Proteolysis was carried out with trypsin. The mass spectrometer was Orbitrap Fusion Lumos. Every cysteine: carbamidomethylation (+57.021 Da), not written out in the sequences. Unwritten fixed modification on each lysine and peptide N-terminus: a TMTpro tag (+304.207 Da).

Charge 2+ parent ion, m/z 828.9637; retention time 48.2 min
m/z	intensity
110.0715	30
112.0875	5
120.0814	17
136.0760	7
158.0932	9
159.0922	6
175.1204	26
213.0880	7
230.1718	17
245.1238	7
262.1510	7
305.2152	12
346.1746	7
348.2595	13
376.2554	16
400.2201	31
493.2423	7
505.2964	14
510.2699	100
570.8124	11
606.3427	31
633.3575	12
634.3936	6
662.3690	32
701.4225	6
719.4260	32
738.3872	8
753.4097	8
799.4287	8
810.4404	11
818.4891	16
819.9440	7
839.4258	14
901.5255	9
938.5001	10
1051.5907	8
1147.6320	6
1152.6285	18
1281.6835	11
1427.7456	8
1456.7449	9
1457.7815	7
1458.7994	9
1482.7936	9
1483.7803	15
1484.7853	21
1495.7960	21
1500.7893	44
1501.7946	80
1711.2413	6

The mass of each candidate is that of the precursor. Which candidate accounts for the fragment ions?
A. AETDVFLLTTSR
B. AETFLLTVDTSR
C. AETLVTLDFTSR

(C)
The b and y ions that match come to 9 for A, 10 for B and 16 for C.

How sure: confident, 99%
Annotated peaks: 510.2699 = y(4), 719.4260 = b(4), 606.3427 = b(3), 175.1204 = y(1), 1152.6285 = y(10), 120.0814 = F immonium, 376.2554 = b(1), 818.4891 = b(5), 839.4258 = y(7), 505.2964 = b(2), 348.2595 = a(1), 305.2152 = intact tag, 1281.6835 = y(11), 938.5001 = y(8), 158.0932 = y(1)-NH3, 901.5255 = b(6)-H2O, 1482.7936 = b(11), 1051.5907 = y(9), 738.3872 = y(6), 245.1238 = y(2)-NH3, 819.9440 = precursor-H2O++, 346.1746 = y(3)-NH3, 262.1510 = y(2), 493.2423 = y(4)-NH3, 701.4225 = b(4)-H2O, 1147.6320 = b(8), 112.0875 = R-NH3 immonium